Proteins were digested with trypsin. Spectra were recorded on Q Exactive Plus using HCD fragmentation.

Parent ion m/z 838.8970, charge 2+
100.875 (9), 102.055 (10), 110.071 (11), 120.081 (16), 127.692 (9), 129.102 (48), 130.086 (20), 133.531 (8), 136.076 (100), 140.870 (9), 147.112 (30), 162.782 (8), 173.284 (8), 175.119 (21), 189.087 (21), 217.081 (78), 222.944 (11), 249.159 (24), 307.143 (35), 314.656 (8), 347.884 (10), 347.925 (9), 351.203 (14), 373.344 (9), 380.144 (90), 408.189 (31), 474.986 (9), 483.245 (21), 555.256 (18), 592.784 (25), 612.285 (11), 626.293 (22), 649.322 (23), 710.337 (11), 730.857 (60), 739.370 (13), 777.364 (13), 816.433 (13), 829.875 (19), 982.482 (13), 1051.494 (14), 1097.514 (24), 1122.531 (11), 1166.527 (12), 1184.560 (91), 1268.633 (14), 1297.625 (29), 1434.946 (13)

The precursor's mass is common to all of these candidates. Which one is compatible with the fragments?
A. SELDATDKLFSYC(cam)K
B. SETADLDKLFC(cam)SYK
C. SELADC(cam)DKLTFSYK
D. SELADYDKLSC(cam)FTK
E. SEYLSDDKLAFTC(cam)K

Option E: SEYLSDDKLAFTC(cam)K. Matched b and y ions stand at 4 for A, 3 for B, 3 for C, 5 for D and 16 for E.

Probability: 99%
Fragment ions: 147.112 y_1, 307.143 y_2, 408.189 y_3, 555.256 y_4, 626.293 y_5, 739.370 y_6, 1097.514 y_9, 1184.560 y_10, 592.784 y_10^2+, 1297.625 y_11, 649.322 y_11^2+, 730.857 y_12^2+, 217.081 b_2, 380.144 b_3, 1051.494 b_9, 1122.531 b_10, 129.102 y_1-18, 130.086 y_1-17, 483.245 y_8-17^2+, 189.087 a_2, 829.875 precursor-18^2+, 102.055 imm. E, 120.081 imm. F, 136.076 imm. Y